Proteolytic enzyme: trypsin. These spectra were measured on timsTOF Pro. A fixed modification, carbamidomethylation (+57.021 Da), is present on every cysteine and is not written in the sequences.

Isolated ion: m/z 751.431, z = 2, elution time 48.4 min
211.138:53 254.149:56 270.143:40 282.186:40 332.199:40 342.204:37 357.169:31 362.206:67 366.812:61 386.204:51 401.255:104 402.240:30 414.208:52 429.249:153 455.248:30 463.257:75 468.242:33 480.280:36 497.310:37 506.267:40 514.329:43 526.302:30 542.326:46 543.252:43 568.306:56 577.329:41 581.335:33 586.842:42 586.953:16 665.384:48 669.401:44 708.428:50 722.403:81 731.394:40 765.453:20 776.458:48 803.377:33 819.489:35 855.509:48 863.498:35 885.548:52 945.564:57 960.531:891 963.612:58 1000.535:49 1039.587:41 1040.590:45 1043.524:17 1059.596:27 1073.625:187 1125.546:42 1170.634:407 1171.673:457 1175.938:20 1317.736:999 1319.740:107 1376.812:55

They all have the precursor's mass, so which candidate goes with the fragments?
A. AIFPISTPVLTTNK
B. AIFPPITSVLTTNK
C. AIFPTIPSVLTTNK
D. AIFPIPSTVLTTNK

The answer is D. Matches (b and y ions) = 8 for A, 8 for B, 6 for C and 10 for D.

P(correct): 0.99
Explained peaks:
332.199: b3
362.206: y3
401.255: a4
429.249: b4
463.257: y4
542.326: b5
577.329: y11-NH3++
776.458: y7
863.498: y8
960.531: y9
1073.625: y10
1317.736: y12